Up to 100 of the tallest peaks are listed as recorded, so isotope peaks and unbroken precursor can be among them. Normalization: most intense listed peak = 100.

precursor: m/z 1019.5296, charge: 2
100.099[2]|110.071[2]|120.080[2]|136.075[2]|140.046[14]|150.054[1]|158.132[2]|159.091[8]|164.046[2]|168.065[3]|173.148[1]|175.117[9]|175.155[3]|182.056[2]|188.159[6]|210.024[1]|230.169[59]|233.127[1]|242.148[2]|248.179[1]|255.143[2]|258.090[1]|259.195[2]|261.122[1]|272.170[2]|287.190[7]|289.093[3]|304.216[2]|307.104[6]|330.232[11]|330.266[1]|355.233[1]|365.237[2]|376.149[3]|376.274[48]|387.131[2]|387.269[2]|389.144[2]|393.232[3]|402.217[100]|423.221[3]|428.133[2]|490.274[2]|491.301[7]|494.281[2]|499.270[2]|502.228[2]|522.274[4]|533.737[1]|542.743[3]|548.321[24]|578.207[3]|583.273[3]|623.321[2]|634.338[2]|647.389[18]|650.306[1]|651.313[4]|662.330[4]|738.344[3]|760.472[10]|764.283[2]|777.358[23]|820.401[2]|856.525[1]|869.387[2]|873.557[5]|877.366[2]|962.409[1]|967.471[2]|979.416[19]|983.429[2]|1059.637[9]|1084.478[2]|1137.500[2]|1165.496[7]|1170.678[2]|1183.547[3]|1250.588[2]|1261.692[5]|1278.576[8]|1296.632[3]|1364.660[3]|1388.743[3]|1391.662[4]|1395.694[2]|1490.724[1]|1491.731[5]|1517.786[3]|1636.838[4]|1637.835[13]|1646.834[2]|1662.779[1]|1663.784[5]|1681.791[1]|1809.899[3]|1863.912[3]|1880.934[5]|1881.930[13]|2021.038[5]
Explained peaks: 376.27: y1; 491.30: y2; 548.32: y3; 647.39: y4; 760.47: y5; 873.56: y6; 1059.64: y7; 1261.69: y9; 1636.84: y12; 287.19: b1; 402.22: b2; 499.27: b3; 662.33: b4; 777.36: b5; 979.42: b7; 1165.50: b8; 1278.58: b9; 1391.66: b10; 1490.72: b11; 1662.78: b13; 856.53: y6-NH3; 259.20: a1; 634.34: a4; 1137.50: a8; 1250.59: a9; 233.13: int(PY-CO); 261.12: int(PY); 376.15: int(DPY); 389.14: int(SDW); 502.23: int(SDWL); 578.21: int(PYDSD); 764.28: int(PYDSDW); 136.08: immonium Y; 159.09: immonium W; 230.17: whole tag
Peptide: [+229.1629]-GDPYDSDWLIVGDK[+229.1629]
Chance of being right: 99%
PTMs: a TMT 6/10/11-plex tag on the N-terminus and a TMT 6/10/11-plex tag on K14; Error: -0.7 ppm; Intensity explained: 65%; Bonds covered: 12 of 13; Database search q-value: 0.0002; Protein: Sushi, von Willebrand factor type A, EGF and pentraxin domain-containing protein 1 (NEMVEDRAFT_v1g79796, A7RFK1); Protein positions: 191-204; Neutral mass: 2037.045 Da; Order not fixed by the main ion series: S6-D7

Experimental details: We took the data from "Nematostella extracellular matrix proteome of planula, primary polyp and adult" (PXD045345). Taxonomy: Nematostella vectensis. Sample conditions: material: decellularized mesoglea (extracellular matrix). Proteins were digested with trypsin. The instrument in this experiment was Q Exactive.